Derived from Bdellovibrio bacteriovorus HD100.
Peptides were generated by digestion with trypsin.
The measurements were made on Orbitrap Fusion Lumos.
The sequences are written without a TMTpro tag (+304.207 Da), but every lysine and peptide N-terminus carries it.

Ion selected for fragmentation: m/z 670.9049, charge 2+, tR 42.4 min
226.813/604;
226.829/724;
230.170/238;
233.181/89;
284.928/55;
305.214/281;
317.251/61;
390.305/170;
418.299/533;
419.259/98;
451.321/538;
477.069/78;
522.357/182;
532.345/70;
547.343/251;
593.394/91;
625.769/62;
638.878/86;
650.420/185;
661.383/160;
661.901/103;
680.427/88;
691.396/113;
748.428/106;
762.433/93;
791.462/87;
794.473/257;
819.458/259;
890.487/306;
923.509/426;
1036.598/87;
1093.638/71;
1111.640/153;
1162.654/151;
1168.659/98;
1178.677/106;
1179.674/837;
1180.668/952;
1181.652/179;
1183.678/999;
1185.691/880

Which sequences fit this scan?
#1 IENSAAK, strong

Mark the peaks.
451.321 is y1; 522.357 is y2; 593.394 is y3; 680.427 is y4; 794.473 is y5; 923.509 is y6; 418.299 is b1; 547.343 is b2; 661.383 is b3; 819.458 is b5; 890.487 is b6; 390.305 is a1; 791.462 is a5; 661.901 is precursor-H2O(2+); 305.214 is tag ion